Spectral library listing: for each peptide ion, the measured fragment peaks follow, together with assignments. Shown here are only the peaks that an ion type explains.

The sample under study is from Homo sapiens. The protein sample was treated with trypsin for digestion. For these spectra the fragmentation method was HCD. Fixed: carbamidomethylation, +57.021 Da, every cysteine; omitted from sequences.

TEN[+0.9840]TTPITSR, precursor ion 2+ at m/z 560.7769
• 171.08[2%] [int(TS-18)]
• 175.12[3%] [y1]
• 189.09[4%] [int(TS)]
• 199.07[2%] [int(N[+0.9840]T-18)]
• 203.10[61%] [a2]
• 213.09[2%] [b2-18]
• 217.08[2%] [int(N[+0.9840]T)]
• 231.10[39%] [b2]
• 262.15[3%] [y2]
• 287.17[5%] [y5^2+]
• 312.19[2%] [int(TPI)]
• 328.11[3%] [b3-18]
• 337.69[3%] [y6^2+]
• 346.12[3%] [b3]
• 363.20[9%] [y3]
• 429.16[3%] [b4-18]
• 436.73[2%] [y8-18^2+]
• 447.17[2%] [b4]
• 476.28[2%] [y4]
• 530.21[2%] [b5-18]
• 551.77[4%] [prec-18^2+]
• 556.31[4%] [y5-17]
• 573.34[65%] [y5]
• 674.38[32%] [y6]
• 775.43[23%] [y7]
• 872.45[5%] [y8-18]
• 873.44[7%] [y8-17]
• 890.46[100%] [y8]
• 1001.49[2%] [y9-18]
• 1019.50[3%] [y9]
Certainty: 0.99

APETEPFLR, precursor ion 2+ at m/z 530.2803
• 102.06[12%] [Imm-E]
• 112.09[2%] [Imm-R-17]
• 120.08[14%] [Imm-F]
• 141.10[52%] [a2]
• 157.11[1%] [y1-18]
• 158.09[4%] [y1-17]
• 169.10[38%] [b2]
• 175.12[29%] [y1]
• 199.11[40%] [int(PE-28)]
• 203.10[2%] [int(ET-28)]
• 209.09[2%] [int(PE-18)]
• 213.09[7%] [int(ET-18)]
• 217.13[7%] [int(PF-28)]
• 227.10[45%] [int(PE)]
• 231.10[4%] [int(ET)]
• 233.17[2%] [int(FL-28)]
• 245.13[7%] [int(PF)]
• 261.16[2%] [int(FL)]
• 266.67[7%] [y4^2+]
• 270.15[2%] [a3]
• 271.18[5%] [y2-17]
• 280.13[6%] [b3-18]
• 288.20[6%] [y2]
• 298.14[9%] [b3]
• 310.14[8%] [int(PET-18)]
• 328.15[10%] [int(PET)]
• 358.21[4%] [int(PFL)]
• 381.18[2%] [b4-18]
• 399.19[2%] [b4]
• 418.25[2%] [y3-17]
• 435.27[5%] [y3]
• 457.19[7%] [int(PETE)]
• 485.76[29%] [y8-18^2+]
• 494.76[54%] [y8^2+]
• 500.24[2%] [a5]
• 510.22[2%] [b5-18]
• 514.32[1%] [y4-18]
• 515.30[11%] [y4-17]
• 521.28[2%] [prec-18^2+]
• 528.23[2%] [b5]
• 532.33[100%] [y4]
• 643.36[5%] [y5-18]
• 661.37[21%] [y5]
• 744.40[3%] [y6-18]
• 762.42[89%] [y6]
• 873.45[19%] [y7-18]
• 891.46[68%] [y7]
• 988.51[9%] [y8]
Certainty: 0.99

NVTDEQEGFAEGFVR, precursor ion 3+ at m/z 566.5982
• 120.08[67%] [Imm-F]
• 173.09[6%] [int(AE-28)]
• 175.12[19%] [y1]
• 177.10[9%] [int(GF-28)]
• 186.12[50%] [a2]
• 187.07[2%] [int(EG)]
• 189.09[2%] [int(TD-28)]
• 201.09[8%] [int(AE)]
• 201.12[9%] [int(VT)]
• 205.10[5%] [int(GF)]
• 214.12[19%] [b2]
• 217.08[8%] [int(TD)]
• 219.15[6%] [int(FV-28)]
• 240.10[7%] [int(EQ-18)]
• 245.08[4%] [int(DE)]
• 247.14[4%] [int(FV)]
• 257.16[5%] [y2-17]
• 258.11[11%] [int(EQ)]
• 274.19[7%] [y2]
• 315.13[4%] [int(QEG)]
• 315.16[3%] [b3]
• 334.14[2%] [int(EGF)]
• 346.12[6%] [int(TDE)]
• 421.26[6%] [y3]
• 430.19[4%] [b4]
• 474.18[9%] [int(TDEQ)]
• 478.28[85%] [y4]
• 559.24[8%] [b5]
• 589.31[6%] [y5-18]
• 607.32[65%] [y5]
• 660.35[2%] [y6-18]
• 670.27[4%] [b6-17]
• 678.36[100%] [y6]
• 687.29[6%] [b6]
• 816.34[2%] [b7]
• 825.43[24%] [y7]
• 856.33[8%] [b8-17]
• 864.44[2%] [y8-18]
• 873.35[14%] [b8]
• 882.45[53%] [y8]
• 993.49[5%] [y9-18]
• 1003.41[2%] [b9-17]
• 1011.49[21%] [y9]
• 1122.51[2%] [y10-17]
• 1139.55[2%] [y10]
Certainty: 0.99